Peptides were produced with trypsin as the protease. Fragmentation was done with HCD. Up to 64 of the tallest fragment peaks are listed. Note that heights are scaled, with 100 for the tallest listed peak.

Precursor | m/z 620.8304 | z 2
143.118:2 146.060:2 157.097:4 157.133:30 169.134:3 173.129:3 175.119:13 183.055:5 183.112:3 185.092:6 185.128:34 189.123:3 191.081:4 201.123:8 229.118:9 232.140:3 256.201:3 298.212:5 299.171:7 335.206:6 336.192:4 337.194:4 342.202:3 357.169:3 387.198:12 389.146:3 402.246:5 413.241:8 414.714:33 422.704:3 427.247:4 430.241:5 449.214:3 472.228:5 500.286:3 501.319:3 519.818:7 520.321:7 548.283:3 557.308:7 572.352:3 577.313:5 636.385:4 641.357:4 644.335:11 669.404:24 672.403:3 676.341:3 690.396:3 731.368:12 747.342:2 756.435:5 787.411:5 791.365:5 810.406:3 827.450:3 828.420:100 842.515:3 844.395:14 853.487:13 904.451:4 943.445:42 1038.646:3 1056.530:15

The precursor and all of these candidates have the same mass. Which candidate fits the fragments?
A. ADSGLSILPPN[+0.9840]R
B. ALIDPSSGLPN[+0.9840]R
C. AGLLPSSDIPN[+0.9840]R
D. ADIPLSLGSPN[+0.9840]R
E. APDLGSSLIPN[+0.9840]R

B, sequence ALIDPSSGLPN[+0.9840]R. How many b and y ions does each candidate match? 3 for A, 14 for B, 3 for C, 4 for D and 3 for E.

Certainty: 99%
Identified fragments:
157.10	int(PS-CO)
157.13	a2
175.12	y1
185.09	int(PS)
185.13	b2
201.12	int(ID-CO)
229.12	int(ID)
298.21	b3
342.20	int(LID)
387.20	y3
413.24	b4
414.71	y8++
472.23	y9++
500.29	y4
557.31	y5
644.34	y6
731.37	y7
810.41	y8-H2O
828.42	y8
943.45	y9
1056.53	y10